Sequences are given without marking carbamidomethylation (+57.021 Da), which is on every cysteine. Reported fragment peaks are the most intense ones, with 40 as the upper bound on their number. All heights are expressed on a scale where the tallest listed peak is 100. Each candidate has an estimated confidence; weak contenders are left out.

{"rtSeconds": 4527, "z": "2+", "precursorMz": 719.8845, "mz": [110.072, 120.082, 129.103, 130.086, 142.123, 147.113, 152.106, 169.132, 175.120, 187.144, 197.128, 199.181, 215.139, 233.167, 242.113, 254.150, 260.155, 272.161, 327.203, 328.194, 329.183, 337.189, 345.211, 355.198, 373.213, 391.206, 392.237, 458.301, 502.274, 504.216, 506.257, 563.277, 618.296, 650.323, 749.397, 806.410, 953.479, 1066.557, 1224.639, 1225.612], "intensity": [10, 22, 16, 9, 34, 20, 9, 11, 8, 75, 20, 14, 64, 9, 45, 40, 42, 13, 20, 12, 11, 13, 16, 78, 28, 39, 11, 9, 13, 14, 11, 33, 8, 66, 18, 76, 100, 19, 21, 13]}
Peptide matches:
  ITGTIFGVSGDMLK: very strong
Modifications: none; Molecular formula: C64H107N15O20S; Monoisotopic mass: 1437.7538 Da; Precursor mass error: +0.5 ppm; Share of listed intensity explained: 68%; Bond coverage: 10 of 13; Protein match: PTS system glucose-specific EIICBA component (exp5, P35595); Neutral mass: 1437.754 Da
Peak labels: y9 953.479; b4-H2O 355.198; y8 806.410; a2 187.144; y6 650.323; b2 215.139; b3-H2O 254.150; y5 563.277; b4 373.213; F immonium 120.082; y12 1224.639; y1 147.113; b2-H2O 197.128; y10 1066.557; y7 749.397; a4 345.211; y1-H2O 129.103; b3 272.161; y4 506.257; y1-NH3 130.086

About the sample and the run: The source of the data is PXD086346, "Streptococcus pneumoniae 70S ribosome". The biological source of the sample is Streptococcus pneumoniae TIGR4. Conditions of this sample: strain: TIGR4; material: purified 70S ribosome; genotype: wild type; extract: in-gel trypsin digest, three gel slices. Peptides were produced with trypsin as the protease. Measurements were performed with Q Exactive HF as the instrument.